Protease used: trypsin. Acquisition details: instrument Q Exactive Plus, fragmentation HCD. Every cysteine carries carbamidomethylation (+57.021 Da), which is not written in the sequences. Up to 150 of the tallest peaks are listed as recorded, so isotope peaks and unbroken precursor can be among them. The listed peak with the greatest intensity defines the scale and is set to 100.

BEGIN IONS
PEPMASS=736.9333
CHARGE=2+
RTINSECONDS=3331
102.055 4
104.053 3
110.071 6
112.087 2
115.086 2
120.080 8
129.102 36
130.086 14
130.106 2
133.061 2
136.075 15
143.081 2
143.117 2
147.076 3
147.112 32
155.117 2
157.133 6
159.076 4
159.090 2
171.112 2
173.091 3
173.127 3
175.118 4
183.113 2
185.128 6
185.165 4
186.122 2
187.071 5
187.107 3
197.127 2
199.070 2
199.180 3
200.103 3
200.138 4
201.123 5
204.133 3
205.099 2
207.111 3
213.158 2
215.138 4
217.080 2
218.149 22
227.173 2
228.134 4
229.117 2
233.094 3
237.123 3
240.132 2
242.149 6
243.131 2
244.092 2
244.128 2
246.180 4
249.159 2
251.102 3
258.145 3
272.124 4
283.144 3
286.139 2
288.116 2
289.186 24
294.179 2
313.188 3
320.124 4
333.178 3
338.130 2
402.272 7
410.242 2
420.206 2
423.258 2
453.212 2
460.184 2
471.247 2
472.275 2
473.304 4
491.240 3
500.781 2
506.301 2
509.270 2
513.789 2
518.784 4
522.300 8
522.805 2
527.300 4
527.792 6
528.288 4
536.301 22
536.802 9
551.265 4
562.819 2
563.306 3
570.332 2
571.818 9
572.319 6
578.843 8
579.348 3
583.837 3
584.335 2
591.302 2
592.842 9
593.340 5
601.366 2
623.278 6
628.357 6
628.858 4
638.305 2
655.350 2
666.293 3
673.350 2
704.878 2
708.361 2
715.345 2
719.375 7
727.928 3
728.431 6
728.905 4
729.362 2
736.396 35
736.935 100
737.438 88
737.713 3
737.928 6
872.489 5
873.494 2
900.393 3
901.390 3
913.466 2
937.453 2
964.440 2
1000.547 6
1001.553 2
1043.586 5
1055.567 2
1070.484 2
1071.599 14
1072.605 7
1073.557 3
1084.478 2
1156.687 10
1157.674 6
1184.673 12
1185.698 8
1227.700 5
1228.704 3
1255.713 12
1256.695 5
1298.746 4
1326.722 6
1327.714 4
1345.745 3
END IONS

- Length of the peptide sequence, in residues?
  A total of 13 residues.

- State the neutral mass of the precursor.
  By the relation M = (m/z − 1.00728) × 2, M is 1471.852 Da.

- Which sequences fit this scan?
  MTKRELIQAIAAK
Conf.: 0.99

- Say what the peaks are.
  prec++ 736.94 | prec++ M+1 737.44 | y1-H2O+ 129.10 | y1+ 147.11 | y3+ 289.19 | y2+ 218.15 | b9++ 536.30 | b9+ 1071.60 | y1-NH3+ 130.09 | b10+ 1184.67 | b11+ 1255.71 | a10+ 1156.69 | b9++ M+1 536.80 | b10++ 592.84 | b9+ M+1 1072.61 | y4+ 402.27 | b9-NH3++ 527.79 | b11++ 628.36 | AI internal 185.13 | b8+ 1000.55 | AI-CO internal 157.13 | IQ internal 242.15 | b7+ 872.49 | y2-NH3+ 201.12 | b10++ M+1 593.34 | b11++ M+1 628.86 | y2-H2O+ 200.14 | b9-H2O++ 527.30 | immonium E 102.06 | EL-CO internal 215.14 | y5+ 473.30 | b10-H2O++ 583.84 | immonium M 104.05 | QA internal 200.10 | LI-CO internal 199.18 | b2+ 233.09 | IQA internal 313.19 | prec-H2O++ 727.93 | AA internal 143.08 | b8+ M+1 1001.55 | b8++ 500.78 | a2+ 205.10 | y6+ 601.37 | EL internal 243.13 | AA-CO internal 115.09 | y1-H2O+ M+1 130.11 | b7+ M+1 873.49 | LI internal 227.17 | b10-H2O++ M+1 584.34 | immonium R-NH3 112.09

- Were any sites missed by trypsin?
  Total missed: 2 (after K3 and R4).

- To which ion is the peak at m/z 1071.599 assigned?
  m/z 1071.599 is due to b9+, that is, the first 9 residues (MTKRELIQA), charge 1+.